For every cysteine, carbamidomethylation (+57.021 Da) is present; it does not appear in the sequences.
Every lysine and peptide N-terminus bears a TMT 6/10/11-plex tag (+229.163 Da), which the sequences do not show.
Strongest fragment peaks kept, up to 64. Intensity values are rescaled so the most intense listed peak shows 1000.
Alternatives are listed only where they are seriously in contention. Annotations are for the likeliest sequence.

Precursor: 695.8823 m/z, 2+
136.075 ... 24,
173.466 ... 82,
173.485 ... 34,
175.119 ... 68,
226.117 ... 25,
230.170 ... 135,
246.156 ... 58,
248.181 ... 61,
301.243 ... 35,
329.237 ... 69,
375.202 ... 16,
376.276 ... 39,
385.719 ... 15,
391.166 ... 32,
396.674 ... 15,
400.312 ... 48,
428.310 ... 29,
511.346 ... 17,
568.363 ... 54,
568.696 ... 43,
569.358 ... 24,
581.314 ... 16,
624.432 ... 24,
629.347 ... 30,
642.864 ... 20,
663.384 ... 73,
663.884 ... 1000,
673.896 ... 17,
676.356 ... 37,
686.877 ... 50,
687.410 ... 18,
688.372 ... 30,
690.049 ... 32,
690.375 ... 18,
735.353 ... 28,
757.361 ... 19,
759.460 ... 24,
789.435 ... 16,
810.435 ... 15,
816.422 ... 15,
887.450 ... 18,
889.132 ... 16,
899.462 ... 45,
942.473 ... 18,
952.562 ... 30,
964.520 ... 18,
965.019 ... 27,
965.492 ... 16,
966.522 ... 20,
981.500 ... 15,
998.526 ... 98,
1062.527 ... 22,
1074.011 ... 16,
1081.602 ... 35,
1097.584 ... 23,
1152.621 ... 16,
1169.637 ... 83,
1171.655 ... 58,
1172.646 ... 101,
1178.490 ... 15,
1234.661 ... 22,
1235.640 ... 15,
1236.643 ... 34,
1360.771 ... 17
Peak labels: 175.119 [y1], 230.170 [whole tag], 246.156 [y2], 301.243 [a1], 329.237 [b1], 375.202 [y3], 400.312 [a2], 428.310 [b2], 511.346 [b3-CH4SO], 624.432 [b4-CH4SO], 663.884 [precursor-CH4SO^2+], 686.877 [precursor-H2O^2+], 759.460 [b5], 816.422 [y7], 899.462 [y8-CH4SO], 952.562 [b7-CH4SO], 998.526 [y9-CH4SO], 1062.527 [y9], 1081.602 [b8-CH4SO]
Suggested sequence: VVM[Oxidation]LAQEEAR - high
Matched intensity: 57%
Cleavages seen: 7 of 9
Source protein: Clp R domain-containing protein (CHLRE_43g760497v5, A0A2K3CMT5)
Protein positions: 85-94
Species: Chlamydomonas reinhardtii
Precursor neutral mass: 1389.750 Da

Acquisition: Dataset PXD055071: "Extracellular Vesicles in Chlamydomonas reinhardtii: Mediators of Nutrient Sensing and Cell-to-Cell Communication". Sample: Chlamydomonas reinhardtii. The sample: material: extracellular vesicles from culture medium. Proteins were subjected to digestion with trypsin. Recorded with HCD fragmentation (instrument: Orbitrap Fusion).